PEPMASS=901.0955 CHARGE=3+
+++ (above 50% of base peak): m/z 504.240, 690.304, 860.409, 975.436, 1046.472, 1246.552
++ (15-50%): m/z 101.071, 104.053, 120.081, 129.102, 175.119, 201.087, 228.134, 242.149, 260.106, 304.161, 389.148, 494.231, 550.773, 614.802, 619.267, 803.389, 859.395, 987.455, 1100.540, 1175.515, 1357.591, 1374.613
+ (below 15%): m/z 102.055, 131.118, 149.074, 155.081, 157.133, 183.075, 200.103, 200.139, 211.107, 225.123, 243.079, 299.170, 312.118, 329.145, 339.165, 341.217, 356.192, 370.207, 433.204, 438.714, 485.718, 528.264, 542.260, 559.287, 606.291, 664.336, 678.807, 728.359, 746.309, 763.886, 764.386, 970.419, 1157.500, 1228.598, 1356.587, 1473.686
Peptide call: MQEKNDLQLQVQAEADGLADAEER [99%]
PTMs: none
Calculated monoisotopic mass: 2700.2661 Da
Share of listed intensity explained: 88%
Cleavages seen: 20 of 23
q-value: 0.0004
Protein: Myosin-4 (Myh4, Q5SX39)
Position in protein: 885-908
Neutral mass: 2700.265 Da
Peak labels: y1 (175.119), y2 (304.161), y3 (433.204), y4 (504.240), y5 (619.267), y6 (690.304), y7 (803.389), y8 (860.409), y9 (975.436), y10 (1046.472), y11 (1175.515), y12 (1246.552), y13 (1374.613), y14 (1473.686), b2 (260.106), b3 (389.148), b6 (746.309), b7 (859.395), b8 (987.455), b8²⁺ (494.231), b9 (1100.540), b9²⁺ (550.773), b10 (1228.598), b10²⁺ (614.802), b11²⁺ (664.336), b12²⁺ (728.359), b13²⁺ (763.886), y11-H2O (1157.500), y13-NH3 (1357.591), y13-H2O²⁺ (678.807), b2-NH3 (243.079), b8-NH3 (970.419), b8-NH3²⁺ (485.718), b9-NH3²⁺ (542.260), b10-NH3²⁺ (606.291), int(AE-H2O) (183.075), int(QA) (200.103), int(QV-CO) (200.139), int(AE) (201.087), int(QV) (228.134), int(LQ) (242.149), int(VQA) (299.170), int(QAE) (329.145), int(LQV) (341.217), int(QVQ) (356.192), int(QLQ) (370.207), imm. Q (101.071), imm. E (102.055), imm. M (104.053), b13²⁺ 13C (764.386)

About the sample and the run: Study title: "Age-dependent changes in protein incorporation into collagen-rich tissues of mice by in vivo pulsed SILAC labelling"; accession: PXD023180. Origin (species): Mus musculus. Recorded for this sample: treatment: pulsed SILAC heavy lysine diet. Proteins were subjected to digestion with trypsin. Method used for fragmentation: HCD.